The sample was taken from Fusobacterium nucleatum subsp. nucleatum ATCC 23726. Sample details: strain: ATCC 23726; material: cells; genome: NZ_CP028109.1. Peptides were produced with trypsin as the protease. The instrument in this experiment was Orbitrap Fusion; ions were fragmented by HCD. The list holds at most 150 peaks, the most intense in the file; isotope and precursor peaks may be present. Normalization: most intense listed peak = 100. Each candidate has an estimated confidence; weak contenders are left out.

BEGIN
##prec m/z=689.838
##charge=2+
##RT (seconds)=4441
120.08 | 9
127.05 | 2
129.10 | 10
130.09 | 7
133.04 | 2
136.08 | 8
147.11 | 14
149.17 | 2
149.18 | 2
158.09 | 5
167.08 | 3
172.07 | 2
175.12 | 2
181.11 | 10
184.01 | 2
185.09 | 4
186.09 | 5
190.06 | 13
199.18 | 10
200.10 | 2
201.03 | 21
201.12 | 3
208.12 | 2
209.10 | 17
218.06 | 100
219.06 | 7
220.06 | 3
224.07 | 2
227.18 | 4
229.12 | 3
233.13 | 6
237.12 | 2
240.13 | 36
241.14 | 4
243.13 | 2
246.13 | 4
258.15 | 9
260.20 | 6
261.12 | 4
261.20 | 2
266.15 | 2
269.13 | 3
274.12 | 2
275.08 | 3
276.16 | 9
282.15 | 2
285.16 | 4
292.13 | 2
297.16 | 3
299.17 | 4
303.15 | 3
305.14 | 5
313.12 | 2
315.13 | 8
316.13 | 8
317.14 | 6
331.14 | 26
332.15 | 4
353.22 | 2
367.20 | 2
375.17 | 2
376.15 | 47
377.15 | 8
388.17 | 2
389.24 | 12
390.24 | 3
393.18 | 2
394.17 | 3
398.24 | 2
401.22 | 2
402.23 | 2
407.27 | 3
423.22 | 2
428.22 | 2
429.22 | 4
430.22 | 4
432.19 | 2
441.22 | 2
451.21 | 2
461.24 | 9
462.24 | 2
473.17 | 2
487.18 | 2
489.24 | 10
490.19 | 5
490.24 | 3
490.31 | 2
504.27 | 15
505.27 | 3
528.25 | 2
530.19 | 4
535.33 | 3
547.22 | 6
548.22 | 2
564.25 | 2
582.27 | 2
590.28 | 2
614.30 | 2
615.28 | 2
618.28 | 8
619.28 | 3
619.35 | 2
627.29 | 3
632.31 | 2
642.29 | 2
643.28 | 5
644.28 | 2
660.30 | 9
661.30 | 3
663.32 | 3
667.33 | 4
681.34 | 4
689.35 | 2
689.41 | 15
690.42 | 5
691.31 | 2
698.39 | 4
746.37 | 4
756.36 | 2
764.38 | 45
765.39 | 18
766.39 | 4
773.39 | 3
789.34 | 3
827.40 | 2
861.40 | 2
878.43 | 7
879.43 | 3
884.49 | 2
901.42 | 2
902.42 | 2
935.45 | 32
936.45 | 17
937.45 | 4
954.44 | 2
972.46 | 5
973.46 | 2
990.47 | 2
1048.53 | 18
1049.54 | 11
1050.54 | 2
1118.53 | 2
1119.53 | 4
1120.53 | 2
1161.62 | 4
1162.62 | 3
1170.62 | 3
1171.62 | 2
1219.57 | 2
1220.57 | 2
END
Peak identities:
m/z 147.11: y1 +K
m/z 276.16: y2 +E
m/z 389.24: y3 +I
m/z 504.27: y4 +D
m/z 667.33: y5 +Y
m/z 764.38: y6 +P
m/z 878.43: y7 +N
m/z 935.45: y8 +G
m/z 1048.53: y9 +I
m/z 1161.62: y10 +I
m/z 218.06: b2 +GC(cam)
m/z 331.14: b3 +I
m/z 129.10: y1-H2O
m/z 130.09: y1-NH3
m/z 258.15: y2-H2O
m/z 746.37: y6-H2O
m/z 861.40: y7-NH3
m/z 190.06: a2
m/z 303.15: a3
m/z 172.07: int GN
m/z 199.18: int II-CO
m/z 201.12: int DI-CO
m/z 227.18: int II
m/z 229.12: int DI
m/z 233.13: int PY-CO
m/z 243.13: int IE
m/z 246.13: int C(cam)I-CO
m/z 261.12: int PY
m/z 269.13: int GNP
m/z 274.12: int C(cam)I
m/z 285.16: int IGN
m/z 375.17: int NPY
m/z 376.15: int PYD
m/z 398.24: int IIGN
m/z 432.19: int GNPY
m/z 489.24: int PYDI
m/z 490.19: int NPYD
m/z 618.28: int PYDIE
m/z 133.04: immonium C(cam)
m/z 136.08: immonium Y
m/z 219.06: b2 isotope
m/z 332.15: b3 isotope
m/z 377.15: int PYD isotope
m/z 390.24: y3 isotope
m/z 490.24: int PYDI isotope
m/z 505.27: y4 isotope
m/z 619.28: int PYDIE isotope
m/z 765.39: y6 isotope
m/z 766.39: y6 2nd isotope
m/z 879.43: y7 isotope
m/z 936.45: y8 isotope
m/z 937.45: y8 2nd isotope
m/z 1049.54: y9 isotope
m/z 1050.54: y9 2nd isotope
m/z 1162.62: y10 isotope
First choice: GC(cam)IIGNPYDIEK
Posterior probability: 99%
Alternatives: none
PTMs: carbamidomethylation on C2; Chemical formula: C60H95N15O20S; Share of listed intensity explained: 60%; Protein's organism: Fusobacterium nucleatum; Observed mass: 1377.661 Da; Order not fixed by the main ion series: G1-C2